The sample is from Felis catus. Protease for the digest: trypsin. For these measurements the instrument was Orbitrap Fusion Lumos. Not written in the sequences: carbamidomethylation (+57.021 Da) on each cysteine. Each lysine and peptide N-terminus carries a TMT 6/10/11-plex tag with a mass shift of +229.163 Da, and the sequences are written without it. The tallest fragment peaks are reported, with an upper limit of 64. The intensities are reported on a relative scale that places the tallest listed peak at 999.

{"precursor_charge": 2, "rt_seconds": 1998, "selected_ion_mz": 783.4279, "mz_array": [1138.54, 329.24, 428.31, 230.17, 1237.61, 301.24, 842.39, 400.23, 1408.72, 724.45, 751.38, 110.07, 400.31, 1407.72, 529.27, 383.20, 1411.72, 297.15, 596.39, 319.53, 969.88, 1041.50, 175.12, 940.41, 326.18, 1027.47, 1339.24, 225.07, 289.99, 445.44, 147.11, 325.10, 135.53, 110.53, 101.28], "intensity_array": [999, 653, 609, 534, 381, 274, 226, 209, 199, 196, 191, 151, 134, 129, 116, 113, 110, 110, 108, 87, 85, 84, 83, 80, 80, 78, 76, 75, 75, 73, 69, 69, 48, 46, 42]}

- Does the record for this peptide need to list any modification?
  Modifications to report: none.

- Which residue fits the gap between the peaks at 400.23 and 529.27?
  Gap of 129.04 observed, consistent with residue mass 129.04 for glutamate (E).

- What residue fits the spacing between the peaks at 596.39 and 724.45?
  Delta = 128.06; match: glutamine (Q) (residue mass 128.06).

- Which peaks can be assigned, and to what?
  175.12 [y1] | 400.23 [y4] | 529.27 [y5] | 842.39 [y8] | 1041.50 [y10] | 1138.54 [y11] | 1237.61 [y12] | 329.24 [b1] | 428.31 [b2] | 596.39 [b4] | 724.45 [b5] | 326.18 [y3-NH3] | 383.20 [y4-NH3] | 301.24 [a1] | 400.31 [a2] | 297.15 [int PAQ] | 230.17 [cleaved tag]

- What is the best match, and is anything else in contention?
  VVPAQPSEEGPAR
Match probability: 0.99

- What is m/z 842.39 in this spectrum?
  mz=842.39; ion=y8; description=the last 8 residues (PSEEGPAR), charge 1+

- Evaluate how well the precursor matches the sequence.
  We calculate m/z 783.4279, so the error is 0.0 ppm.